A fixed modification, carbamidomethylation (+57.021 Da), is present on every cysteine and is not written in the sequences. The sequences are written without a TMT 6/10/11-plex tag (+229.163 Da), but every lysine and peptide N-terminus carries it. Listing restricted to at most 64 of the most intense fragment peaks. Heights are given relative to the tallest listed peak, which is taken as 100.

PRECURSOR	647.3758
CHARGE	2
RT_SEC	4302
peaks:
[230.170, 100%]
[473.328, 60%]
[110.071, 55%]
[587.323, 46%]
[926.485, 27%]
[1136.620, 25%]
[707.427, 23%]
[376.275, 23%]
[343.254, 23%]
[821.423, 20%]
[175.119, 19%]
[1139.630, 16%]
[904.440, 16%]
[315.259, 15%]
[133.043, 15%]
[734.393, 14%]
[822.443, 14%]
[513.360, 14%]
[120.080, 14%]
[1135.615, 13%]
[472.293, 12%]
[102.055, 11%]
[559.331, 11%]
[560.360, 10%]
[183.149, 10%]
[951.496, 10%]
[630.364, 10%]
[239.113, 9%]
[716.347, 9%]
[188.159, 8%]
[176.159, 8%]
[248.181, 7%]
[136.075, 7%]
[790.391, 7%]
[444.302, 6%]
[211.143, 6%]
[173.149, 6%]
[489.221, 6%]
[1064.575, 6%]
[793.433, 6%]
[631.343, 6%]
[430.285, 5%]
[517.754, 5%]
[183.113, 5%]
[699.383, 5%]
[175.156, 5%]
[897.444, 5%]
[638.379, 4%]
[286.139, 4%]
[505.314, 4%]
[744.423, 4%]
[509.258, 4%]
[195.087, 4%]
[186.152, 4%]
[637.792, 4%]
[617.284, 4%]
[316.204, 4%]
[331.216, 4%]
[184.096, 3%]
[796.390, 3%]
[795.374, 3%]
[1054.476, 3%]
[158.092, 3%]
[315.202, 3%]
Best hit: LEDFSPK (very strong, 99%)
Modifications: only the fixed ones
Chemical formula: C54[13C]8H98N10[15N]2O17
Mass error: -0.9 ppm
Bonds covered: 6 of 6
Protein match: Leucine rich alpha-2-glycoprotein 1 (LRG1, A0AAA9TBW3)
Protein positions: 116-122
Species: Bos taurus
Precursor neutral mass: 1292.737 Da
Order not shown by the fragments: none
Peak identities: 376.275 is y1; 473.328 is y2; 560.360 is y3; 707.427 is y4; 951.496 is y6; 343.254 is b1; 472.293 is b2; 587.323 is b3; 734.393 is b4; 821.423 is b5; 315.259 is a1; 444.302 is a2; 559.331 is a3; 793.433 is a5; 102.055 is imm. E; 120.080 is imm. F; 230.170 is cleaved tag
Probable co-eluting peptide: TVEACNLPIVQGPCR (3+, m/z 648.34): 175.119 is y1; 430.285 is b2; 489.221 is y4; 617.284 is y5; 630.364 is b4; 716.347 is y6; 790.391 is b5; 904.440 is b6; 926.485 is y8

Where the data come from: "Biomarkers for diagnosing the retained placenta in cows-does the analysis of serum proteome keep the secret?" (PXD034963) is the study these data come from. Species sampled: Bos taurus. Sample conditions: material: serum; time: 12-24 h after calving; mixed groups: retained placenta and physiologic puerperium samples plus pooled internal standard. Enzyme used for proteolysis: trypsin. Data were collected on Q Exactive.